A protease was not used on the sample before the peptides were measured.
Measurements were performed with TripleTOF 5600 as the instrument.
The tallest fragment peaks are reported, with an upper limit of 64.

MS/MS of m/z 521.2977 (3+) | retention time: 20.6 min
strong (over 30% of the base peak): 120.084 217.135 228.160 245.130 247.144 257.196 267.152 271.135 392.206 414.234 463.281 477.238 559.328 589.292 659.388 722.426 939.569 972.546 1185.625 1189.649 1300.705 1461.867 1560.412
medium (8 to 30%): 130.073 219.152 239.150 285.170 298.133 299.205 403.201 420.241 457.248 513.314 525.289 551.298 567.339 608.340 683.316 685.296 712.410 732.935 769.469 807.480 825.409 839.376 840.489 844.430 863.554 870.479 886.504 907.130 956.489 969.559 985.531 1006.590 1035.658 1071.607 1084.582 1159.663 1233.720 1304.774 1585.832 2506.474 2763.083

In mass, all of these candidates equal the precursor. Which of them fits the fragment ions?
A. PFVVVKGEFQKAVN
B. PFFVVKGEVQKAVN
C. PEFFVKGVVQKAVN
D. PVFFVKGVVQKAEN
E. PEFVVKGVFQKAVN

PFFVVKGEVQKAVN, candidate B. The counts of b and y ions that match are 4 for A, 8 for B, 3 for C, 5 for D and 2 for E.

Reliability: 99%
Marked peaks:
659.39: y12²⁺
120.08: imm F
217.14: a2
972.55: y9
245.13: b2
414.23: y4-NH3
559.33: y5
1300.71: y12-NH3
392.21: b3
844.43: y8
732.94: y13²⁺
1071.61: y10
886.50: b8-H2O
299.21: internal KAV
985.53: b9-H2O